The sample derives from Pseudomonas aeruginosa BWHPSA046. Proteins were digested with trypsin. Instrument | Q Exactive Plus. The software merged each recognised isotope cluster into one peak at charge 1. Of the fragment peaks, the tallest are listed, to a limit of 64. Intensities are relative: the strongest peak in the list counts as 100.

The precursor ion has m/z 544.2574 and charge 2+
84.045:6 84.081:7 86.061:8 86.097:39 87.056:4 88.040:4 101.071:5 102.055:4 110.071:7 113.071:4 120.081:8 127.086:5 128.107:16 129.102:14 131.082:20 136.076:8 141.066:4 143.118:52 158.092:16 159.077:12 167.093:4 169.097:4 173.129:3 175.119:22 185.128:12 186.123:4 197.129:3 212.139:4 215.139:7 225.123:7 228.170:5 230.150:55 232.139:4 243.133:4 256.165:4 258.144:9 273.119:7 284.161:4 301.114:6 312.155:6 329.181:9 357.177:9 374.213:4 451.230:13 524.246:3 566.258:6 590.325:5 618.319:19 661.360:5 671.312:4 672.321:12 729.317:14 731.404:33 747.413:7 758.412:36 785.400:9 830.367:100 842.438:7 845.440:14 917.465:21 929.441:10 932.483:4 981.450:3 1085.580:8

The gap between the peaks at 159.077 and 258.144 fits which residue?
The gap equals 99.067 and corresponds to valine (V), which has a residue mass of 99.068.

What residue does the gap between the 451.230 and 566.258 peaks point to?
The gap amounts to 115.028; the matching residue is aspartate (D) at residue mass 115.027.

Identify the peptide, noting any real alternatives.
[Carbamidomethyl]-TVTYDFER, strong, 85% or anything else, very weak, 15%

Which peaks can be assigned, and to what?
{"84.045": "E-18 immonium", "88.040": "D immonium", "102.055": "E immonium", "120.081": "F immonium", "131.082": "a1", "136.076": "Y immonium", "158.092": "y1-17", "159.077": "b1", "175.119": "y1", "230.150": "a2", "258.144": "b2", "451.230": "y3", "566.258": "y4", "729.317": "y5", "830.367": "y6", "929.441": "y7"}

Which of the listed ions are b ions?
b1 and b2.

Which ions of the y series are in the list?
y1, y3, y4, y5, y6 and y7.